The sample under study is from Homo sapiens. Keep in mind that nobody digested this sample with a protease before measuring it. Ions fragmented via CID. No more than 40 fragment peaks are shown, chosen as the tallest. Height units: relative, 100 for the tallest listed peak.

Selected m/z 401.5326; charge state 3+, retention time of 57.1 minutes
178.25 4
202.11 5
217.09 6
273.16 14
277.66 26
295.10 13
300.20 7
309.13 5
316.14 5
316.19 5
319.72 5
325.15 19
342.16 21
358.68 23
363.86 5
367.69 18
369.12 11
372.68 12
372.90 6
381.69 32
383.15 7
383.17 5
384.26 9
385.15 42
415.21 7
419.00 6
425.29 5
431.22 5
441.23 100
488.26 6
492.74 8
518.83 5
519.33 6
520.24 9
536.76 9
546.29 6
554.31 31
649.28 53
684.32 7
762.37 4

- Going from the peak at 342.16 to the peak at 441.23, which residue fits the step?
  Observed 99.07, residue mass 99.07, matched to valine (V).

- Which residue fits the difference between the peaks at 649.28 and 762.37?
  Subtraction gives 113.09, which matches the residue mass of leucine or isoleucine (L/I) (113.08).

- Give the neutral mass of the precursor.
  First m/z − 1.00728, then × 3: 1201.576 Da.

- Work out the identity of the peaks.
  y2 342.16, y3 441.23, y4 554.31, y4++ 277.66, b4 520.24, b5 649.28, b5++ 325.15, b6 762.37, b6++ 381.69, b7++ 431.22, b5-H2O++ 316.14, b6-H2O++ 372.68

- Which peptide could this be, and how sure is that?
  KEFDELVHW
P(correct): 99%

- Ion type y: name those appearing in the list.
  y2, y3 and y4.

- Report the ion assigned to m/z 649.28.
  That's b5 at m/z 649.28, in other words the first 5 residues (KEFDE), charge 1+.

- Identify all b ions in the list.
  b4, b5, b6 and b7.

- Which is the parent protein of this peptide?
  Probable ATP-dependent RNA helicase DDX60 (DDX60, Q8IY21), residues 494 to 502.